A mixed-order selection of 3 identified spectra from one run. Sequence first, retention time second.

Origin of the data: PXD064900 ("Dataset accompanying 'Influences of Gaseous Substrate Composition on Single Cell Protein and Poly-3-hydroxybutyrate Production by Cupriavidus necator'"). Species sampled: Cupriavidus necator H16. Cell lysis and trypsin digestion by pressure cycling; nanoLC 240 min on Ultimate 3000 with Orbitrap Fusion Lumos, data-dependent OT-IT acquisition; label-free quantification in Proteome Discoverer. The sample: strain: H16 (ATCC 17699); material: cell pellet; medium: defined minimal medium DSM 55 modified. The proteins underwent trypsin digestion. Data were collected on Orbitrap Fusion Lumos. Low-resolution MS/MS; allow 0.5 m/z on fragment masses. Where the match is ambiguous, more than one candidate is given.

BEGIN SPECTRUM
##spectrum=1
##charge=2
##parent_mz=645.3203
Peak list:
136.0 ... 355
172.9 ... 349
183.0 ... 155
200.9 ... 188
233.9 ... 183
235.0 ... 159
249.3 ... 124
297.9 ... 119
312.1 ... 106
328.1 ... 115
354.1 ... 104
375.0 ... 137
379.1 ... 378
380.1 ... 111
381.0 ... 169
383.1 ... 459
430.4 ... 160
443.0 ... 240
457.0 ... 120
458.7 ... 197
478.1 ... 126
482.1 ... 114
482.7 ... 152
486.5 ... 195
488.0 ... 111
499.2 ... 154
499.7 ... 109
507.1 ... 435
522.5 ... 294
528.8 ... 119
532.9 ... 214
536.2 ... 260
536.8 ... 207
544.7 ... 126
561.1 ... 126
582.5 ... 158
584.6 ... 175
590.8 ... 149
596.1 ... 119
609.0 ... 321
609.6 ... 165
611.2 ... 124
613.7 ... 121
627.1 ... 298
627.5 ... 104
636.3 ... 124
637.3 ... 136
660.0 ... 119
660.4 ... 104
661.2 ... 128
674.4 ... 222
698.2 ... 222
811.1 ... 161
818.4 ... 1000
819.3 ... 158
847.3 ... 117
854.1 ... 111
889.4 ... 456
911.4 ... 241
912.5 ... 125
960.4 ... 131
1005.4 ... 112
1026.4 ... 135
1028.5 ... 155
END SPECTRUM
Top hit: EAEAAGSALDLSR (very strong)
Explained peaks: y3+ +LSR (375.0), y6+ +ALD (674.4), y8+ +GS (818.4), y9+ +A (889.4), y10+ +A (960.4), b2+ +EA (200.9), b11+ (1028.5), b2-H2O+ (183.0), b3-H2O+ (312.1), b4-H2O+ (383.1), a2+ (172.9), p-H2O++ (636.3), y8+ 13C (819.3)
Elution time: 65.2 minutes

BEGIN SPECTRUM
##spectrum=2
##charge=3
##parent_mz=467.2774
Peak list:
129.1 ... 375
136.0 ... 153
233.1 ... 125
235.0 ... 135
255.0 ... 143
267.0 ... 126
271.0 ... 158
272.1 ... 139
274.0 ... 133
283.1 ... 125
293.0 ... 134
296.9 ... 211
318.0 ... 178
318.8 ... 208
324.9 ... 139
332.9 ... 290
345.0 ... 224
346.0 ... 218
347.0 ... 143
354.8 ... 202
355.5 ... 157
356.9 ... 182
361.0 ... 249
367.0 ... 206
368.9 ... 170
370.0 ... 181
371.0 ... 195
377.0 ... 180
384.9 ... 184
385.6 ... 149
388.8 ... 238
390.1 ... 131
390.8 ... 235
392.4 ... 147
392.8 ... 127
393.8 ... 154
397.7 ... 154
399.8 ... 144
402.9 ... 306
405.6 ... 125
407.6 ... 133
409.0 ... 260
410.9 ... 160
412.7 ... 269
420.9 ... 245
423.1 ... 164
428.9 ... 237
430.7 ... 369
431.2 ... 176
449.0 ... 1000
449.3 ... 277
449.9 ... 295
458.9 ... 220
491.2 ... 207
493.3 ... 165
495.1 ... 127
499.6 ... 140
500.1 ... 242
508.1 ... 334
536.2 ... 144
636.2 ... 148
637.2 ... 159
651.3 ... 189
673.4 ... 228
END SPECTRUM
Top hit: SAIEHLLKPHVR (strong)
Explained peaks: y4+ (508.1), y5+ +K (636.2), b6+ (651.3)
Elution time: 91.9 minutes

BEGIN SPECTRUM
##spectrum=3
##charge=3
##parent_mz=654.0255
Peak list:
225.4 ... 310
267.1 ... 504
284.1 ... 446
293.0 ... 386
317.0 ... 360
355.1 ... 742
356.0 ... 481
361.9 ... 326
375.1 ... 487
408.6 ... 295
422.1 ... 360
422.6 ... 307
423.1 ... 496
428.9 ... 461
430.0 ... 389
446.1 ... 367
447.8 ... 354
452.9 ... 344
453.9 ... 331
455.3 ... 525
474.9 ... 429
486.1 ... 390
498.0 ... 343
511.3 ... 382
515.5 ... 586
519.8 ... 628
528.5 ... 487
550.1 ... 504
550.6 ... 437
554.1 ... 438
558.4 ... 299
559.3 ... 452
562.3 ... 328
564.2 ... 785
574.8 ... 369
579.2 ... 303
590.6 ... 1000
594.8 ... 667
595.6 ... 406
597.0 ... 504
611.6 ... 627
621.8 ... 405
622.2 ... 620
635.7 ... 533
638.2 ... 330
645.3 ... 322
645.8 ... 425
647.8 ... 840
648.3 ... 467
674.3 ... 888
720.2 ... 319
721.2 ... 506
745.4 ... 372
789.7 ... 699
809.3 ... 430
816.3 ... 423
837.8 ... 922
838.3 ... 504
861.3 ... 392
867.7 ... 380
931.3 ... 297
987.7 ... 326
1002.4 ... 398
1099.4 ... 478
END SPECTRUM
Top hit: QKEHKPLPADAADLALSR (very strong)
Explained peaks: y3+ +LSR (375.1), y4+ +A (446.1), y5+ +L (559.3), y6+ +D (674.3), y7+ +A (745.4), y8+ +A (816.3), y8++ (408.6), y9+ +D (931.3), y10+ +A (1002.4), y11+ +P (1099.4), y11++ (550.1), b7+ (861.3), b9++ +PA (515.5), p-H2O+++ (648.3)
Elution time: 81.8 minutes